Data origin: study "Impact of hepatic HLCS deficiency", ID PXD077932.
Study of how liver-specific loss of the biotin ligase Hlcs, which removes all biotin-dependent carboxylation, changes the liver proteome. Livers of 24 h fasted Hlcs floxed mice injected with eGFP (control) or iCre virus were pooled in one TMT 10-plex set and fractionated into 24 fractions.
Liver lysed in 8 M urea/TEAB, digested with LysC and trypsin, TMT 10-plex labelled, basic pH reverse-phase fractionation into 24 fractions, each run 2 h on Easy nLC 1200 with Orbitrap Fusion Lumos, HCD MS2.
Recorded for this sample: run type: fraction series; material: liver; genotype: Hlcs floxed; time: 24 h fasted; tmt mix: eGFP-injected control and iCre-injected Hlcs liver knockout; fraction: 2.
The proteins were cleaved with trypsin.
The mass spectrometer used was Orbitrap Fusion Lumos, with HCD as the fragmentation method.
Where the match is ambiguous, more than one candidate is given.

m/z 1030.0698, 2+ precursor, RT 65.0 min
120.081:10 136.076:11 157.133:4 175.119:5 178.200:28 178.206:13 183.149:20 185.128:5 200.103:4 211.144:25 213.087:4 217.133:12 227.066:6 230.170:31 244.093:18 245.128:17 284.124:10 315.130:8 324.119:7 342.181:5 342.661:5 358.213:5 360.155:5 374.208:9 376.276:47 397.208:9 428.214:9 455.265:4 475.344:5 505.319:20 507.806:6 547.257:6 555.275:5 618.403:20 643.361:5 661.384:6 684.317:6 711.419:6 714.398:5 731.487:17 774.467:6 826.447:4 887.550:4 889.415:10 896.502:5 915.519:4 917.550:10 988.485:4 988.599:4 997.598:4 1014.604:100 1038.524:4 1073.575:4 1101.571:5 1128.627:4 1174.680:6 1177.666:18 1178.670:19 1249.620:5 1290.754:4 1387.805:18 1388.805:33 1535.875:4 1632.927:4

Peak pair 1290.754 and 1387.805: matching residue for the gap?
The peaks are 97.051 apart, matching proline (P) with residue mass 97.053.

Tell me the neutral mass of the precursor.
2058.125 Da, calculated as (m/z − 1.00728) × 2.

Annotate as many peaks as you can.
y1 +K(tmt) at 376.276, y2 +E at 505.319, y3 +L at 618.403, y4 +L at 731.487, y6 +GE at 917.550, y7 +P at 1014.604, y8 +Y at 1177.666, y9 +L at 1290.754, y10 +P at 1387.805, b2 +LA at 185.128, b4 +QD at 428.214, a2 at 157.133, int(PL-CO) at 183.149, int(AQ) at 200.103, int(PL) at 211.144, int(DP) at 213.087, int(PF-CO) at 217.133, int(QD) at 244.093, int(PF) at 245.128, int(PGE) at 284.124, int(AQD) at 315.130, int(PFP) at 342.181, int(FPL) at 358.213, int(DPF) at 360.155, int(PLY) at 374.208, int(PGEL) at 397.208, int(PFPL) at 455.265, imm. F at 120.081, imm. Y at 136.076, cleaved tag at 230.170, y8 M+1 at 1178.670

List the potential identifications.
1. LAQDPFPLYPGELLEK(tmt) (very strong, 99%)